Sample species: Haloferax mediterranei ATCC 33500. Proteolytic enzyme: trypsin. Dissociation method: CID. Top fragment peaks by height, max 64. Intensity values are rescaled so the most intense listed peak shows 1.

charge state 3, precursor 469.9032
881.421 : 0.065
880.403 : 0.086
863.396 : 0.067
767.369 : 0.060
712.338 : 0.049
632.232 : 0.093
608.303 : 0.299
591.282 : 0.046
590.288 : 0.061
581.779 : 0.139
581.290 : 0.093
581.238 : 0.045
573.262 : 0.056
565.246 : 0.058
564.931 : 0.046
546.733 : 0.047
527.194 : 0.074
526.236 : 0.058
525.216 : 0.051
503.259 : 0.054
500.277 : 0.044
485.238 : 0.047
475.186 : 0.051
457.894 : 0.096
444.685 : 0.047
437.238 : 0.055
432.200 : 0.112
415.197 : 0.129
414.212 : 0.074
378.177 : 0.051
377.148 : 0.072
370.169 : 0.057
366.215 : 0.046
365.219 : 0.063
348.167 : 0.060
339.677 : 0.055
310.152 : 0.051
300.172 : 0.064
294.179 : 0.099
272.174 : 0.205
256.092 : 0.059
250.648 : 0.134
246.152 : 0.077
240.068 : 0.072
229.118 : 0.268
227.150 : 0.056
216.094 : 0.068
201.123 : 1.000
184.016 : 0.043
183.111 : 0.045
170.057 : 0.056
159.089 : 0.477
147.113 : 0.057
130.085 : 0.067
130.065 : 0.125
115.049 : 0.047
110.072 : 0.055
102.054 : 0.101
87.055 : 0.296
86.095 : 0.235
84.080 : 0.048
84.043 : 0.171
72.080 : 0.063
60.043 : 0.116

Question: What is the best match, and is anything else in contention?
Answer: {"DIWLNSANEAFK": "confident, 99%"}

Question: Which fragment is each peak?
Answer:
y1	147.113
y2	294.179
y3	365.219
y3(2+)	183.111
y5	608.303
y8	880.403
y10(2+)	590.288
b2	229.118
b3	415.197
y1-NH3	130.085
y5-NH3	591.282
y8-NH3	863.396
y8-NH3(2+)	432.200
y10-H2O(2+)	581.290
y10-NH3(2+)	581.779
b6-NH3	712.338
a2	201.123
int IW-CO	272.174
int IW	300.172
int WLN	414.212
imm E-H2O	84.043
imm K-NH3	84.080
imm L/I	86.095
imm N	87.055
imm E	102.054
imm W	159.089

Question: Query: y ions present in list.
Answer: y1, y2, y3, y5, y8 and y10.

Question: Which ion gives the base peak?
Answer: The ion at m/z 201.123 is a2, corresponding to the first 2 residues (DI), charge 1+, minus CO.

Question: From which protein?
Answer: Poly(3-hydroxyalkanoate) polymerase subunit PhaE (phaE, I3R9Z3), residues 94 to 105.